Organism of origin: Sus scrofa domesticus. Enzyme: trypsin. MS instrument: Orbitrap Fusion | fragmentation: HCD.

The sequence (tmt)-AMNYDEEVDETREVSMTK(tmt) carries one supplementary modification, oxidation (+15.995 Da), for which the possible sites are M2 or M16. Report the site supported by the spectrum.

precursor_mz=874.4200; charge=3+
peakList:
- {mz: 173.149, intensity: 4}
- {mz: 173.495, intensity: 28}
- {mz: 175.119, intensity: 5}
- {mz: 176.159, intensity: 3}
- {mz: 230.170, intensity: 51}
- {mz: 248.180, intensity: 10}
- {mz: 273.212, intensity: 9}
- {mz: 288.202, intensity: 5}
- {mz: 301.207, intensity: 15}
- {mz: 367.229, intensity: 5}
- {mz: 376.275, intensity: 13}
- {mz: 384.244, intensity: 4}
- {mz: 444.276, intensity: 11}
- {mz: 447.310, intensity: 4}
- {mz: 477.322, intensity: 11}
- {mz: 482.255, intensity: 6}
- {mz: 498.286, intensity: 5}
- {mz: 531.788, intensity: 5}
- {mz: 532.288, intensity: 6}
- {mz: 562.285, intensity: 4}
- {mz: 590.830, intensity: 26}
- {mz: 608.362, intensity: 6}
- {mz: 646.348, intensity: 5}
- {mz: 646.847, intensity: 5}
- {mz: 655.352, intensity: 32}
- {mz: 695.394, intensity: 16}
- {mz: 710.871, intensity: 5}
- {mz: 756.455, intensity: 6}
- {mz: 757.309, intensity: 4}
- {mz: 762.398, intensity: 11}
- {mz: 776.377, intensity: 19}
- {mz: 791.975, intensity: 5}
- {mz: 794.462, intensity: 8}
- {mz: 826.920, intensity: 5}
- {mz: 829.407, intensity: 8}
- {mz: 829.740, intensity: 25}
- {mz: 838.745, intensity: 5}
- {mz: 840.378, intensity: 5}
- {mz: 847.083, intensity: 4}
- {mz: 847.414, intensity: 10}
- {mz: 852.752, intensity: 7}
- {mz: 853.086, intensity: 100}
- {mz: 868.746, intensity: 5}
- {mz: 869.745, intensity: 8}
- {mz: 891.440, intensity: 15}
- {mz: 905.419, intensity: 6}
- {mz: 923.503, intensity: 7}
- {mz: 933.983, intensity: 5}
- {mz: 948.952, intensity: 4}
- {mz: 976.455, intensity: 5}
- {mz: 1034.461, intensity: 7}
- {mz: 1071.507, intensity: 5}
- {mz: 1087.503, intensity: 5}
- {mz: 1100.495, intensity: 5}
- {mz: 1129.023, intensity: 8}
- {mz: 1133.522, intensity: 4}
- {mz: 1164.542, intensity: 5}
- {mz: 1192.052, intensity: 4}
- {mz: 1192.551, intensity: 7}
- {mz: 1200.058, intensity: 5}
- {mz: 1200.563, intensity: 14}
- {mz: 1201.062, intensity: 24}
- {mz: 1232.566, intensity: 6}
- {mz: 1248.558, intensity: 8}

A modification at M2 accounts for y8^2+ at 590.830, y9^2+ at 655.352 and y4 at 695.394, whereas one at M16 does not. The modification sits at M2, so the peptide is (tmt)-AM(ox)NYDEEVDETREVSMTK(tmt).

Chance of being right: 0.99
Assigned peaks:
tag ion: 230.170
a1: 273.212
b1: 301.207
y1: 376.275
b2-CH4SO: 384.244
y2: 477.322
b3-CH4SO: 498.286
y7-NH3^2+: 531.788
y7-NH3^2+ M+1: 532.288
b3: 562.285
y8^2+: 590.830
y3: 608.362
y9-H2O^2+: 646.348
y9-H2O^2+ M+1: 646.847
y9^2+: 655.352
y4: 695.394
y11^2+: 762.398
b5-CH4SO: 776.377
y5: 794.462
y12^2+: 826.920
b5: 840.378
prec-CH4SO^3+: 853.086
prec-NH3^3+: 868.746
y13^2+: 891.440
b6-CH4SO: 905.419
y6: 923.503
y14^2+: 948.952
b7-CH4SO: 1034.461
y16^2+: 1087.503
b8-CH4SO: 1133.522
b9-CH4SO: 1248.558